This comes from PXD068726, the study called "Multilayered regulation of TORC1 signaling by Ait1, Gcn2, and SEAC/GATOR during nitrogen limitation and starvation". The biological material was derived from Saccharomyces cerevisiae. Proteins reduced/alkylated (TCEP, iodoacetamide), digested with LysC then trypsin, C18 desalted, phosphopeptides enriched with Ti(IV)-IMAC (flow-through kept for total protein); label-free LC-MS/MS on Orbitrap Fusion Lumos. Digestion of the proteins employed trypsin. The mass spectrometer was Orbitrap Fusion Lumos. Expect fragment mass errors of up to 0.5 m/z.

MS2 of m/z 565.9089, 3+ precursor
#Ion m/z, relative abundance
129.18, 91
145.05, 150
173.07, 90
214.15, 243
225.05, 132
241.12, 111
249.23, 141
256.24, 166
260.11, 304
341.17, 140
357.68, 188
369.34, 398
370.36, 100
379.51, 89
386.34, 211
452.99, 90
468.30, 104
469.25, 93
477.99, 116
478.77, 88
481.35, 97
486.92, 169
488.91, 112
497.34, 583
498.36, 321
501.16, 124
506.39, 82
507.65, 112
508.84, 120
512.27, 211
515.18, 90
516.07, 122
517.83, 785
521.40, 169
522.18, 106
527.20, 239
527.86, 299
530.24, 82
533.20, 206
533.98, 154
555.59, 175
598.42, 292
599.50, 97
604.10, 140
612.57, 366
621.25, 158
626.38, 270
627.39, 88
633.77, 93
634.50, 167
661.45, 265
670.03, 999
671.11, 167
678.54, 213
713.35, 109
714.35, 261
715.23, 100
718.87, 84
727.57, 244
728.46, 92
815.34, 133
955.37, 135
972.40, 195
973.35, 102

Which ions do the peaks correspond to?
256.24 = b2; 369.34 = b3; 497.34 = b4; 249.23 = b4^2; 626.38 = b5; 555.59 = b9^2; 612.57 = b10^2; 670.03 = b11^2; 727.57 = b12^2; 145.05 = y2-H3PO4; 225.05 = y2-H2O; 260.11 = y3-H3PO4; 972.40 = y9-H3PO4; 486.92 = y9-H3PO4^2 or y8^2; 370.36 = b3 M+1; 627.39 = b5 M+1

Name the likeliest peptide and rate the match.
RVLQEPDRDNDDS(+79.97)G
Chance of being right: 99%